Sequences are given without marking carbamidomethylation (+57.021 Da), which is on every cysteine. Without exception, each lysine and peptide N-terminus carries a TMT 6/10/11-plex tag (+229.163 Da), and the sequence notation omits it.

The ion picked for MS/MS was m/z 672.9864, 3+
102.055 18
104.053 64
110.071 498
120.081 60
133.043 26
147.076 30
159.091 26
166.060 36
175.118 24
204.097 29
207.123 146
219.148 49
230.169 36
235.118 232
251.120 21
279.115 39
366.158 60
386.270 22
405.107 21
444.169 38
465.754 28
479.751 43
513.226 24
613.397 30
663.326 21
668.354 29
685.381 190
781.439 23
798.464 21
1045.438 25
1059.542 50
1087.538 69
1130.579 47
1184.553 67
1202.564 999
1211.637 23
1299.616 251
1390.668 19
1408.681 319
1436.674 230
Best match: RPSDICEDPHMFVGGA (99%)
PTMs: only the fixed ones
Chemical formula: C83[13C]4H134N23[15N]O27S2
Calculated mass: 2015.9396 Da
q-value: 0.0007
Species: Nematostella vectensis
Precursor neutral mass: 2015.937 Da
Cleavage: one end was not made by the enzyme
Residues the ladder does not order: P2-D4, M11-V13, G15-A16
Fragment matches:
E immonium: 102.055
M immonium: 104.053
H immonium: 110.071
F immonium: 120.081
C(cam) immonium: 133.043
y2: 147.076
y3: 204.097
PH-CO internal: 207.123
intact tag: 230.169
PH internal: 235.118
MF-CO internal: 251.120
MF internal: 279.115
PHM internal: 366.158
b1: 386.270
CED internal: 405.107
b6++: 479.751
PHMF internal: 513.226
b4-NH3: 668.354
b4: 685.381
b5-NH3: 781.439
b5: 798.464
a7: 1059.542
b7: 1087.538
b8-H2O: 1184.553
b8: 1202.564
b9: 1299.616
a10: 1408.681
b10: 1436.674

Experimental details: Sample origin: Nematostella vectensis. Conditions of this sample: material: decellularized mesoglea (extracellular matrix). Proteins were proteolysed with trypsin. MS used: Q Exactive.